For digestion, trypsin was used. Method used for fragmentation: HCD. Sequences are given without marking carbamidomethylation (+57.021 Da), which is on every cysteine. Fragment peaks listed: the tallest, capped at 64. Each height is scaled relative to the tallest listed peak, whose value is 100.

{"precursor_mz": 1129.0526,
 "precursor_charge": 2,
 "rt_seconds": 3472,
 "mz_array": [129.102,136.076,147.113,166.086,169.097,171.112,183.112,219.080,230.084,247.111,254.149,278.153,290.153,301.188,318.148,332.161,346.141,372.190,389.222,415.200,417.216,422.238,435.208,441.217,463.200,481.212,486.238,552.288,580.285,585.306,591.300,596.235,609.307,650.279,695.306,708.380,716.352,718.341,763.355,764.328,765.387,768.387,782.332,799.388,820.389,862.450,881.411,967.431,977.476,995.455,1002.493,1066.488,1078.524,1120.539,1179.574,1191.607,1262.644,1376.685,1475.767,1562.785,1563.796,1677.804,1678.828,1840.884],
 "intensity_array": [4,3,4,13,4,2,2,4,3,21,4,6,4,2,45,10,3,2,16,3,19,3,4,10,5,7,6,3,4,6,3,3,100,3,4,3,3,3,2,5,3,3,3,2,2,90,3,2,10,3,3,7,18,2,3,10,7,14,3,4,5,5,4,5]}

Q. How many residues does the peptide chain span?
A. 21 residues.

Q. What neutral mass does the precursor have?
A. Take the m/z, subtract 1.00728, multiply what remains by 2, and you get 2256.091 Da.

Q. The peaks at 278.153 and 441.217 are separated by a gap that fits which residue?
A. Spacing 163.064 -> tyrosine (Y), residue mass 163.063.

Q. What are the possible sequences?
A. VM[+15.9949]AVYDSVNAITDPGVPAYMK
Estimated probability: 0.99

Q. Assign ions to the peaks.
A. 129.102 = y1-18, 136.076 = immonium Y, 147.113 = y1, 169.097 = int PA, 171.112 = int AV, 183.112 = b2-64, 219.080 = int M[+15.9949]A, 247.111 = b2, 254.149 = b3-64, 278.153 = y2, 290.153 = a3, 318.148 = b3, 332.161 = int PAY, 372.190 = int SVNA, 389.222 = a4, 417.216 = b4, 422.238 = int PGVPA, 441.217 = y3, 463.200 = int PAYM, 481.212 = int M[+15.9949]AVY, 552.288 = a5, 580.285 = b5, 585.306 = int PGVPAY, 609.307 = y5, 695.306 = b6, 708.380 = y6, 718.341 = b7-64, 764.328 = b7-18, 782.332 = b7, 862.450 = y8, 881.411 = b8, 977.476 = y9, 995.455 = b9, 1002.493 = b10-64, 1066.488 = b10, 1078.524 = y10, 1120.539 = prec-17^2, 1179.574 = b11, 1191.607 = y11, 1262.644 = y12, 1376.685 = y13, 1475.767 = y14, 1562.785 = y15, 1563.796 = y15 isotope, 1677.804 = y16, 1840.884 = y17

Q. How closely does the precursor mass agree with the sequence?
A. The theoretical m/z is 1129.0476, which gives an error of +4.4 ppm.

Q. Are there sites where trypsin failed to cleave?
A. No missed cleavages.

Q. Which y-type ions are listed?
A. y1, y2, y3, y5, y6, y8, y9, y10, y11, y12, y13, y14, y15, y16 and y17.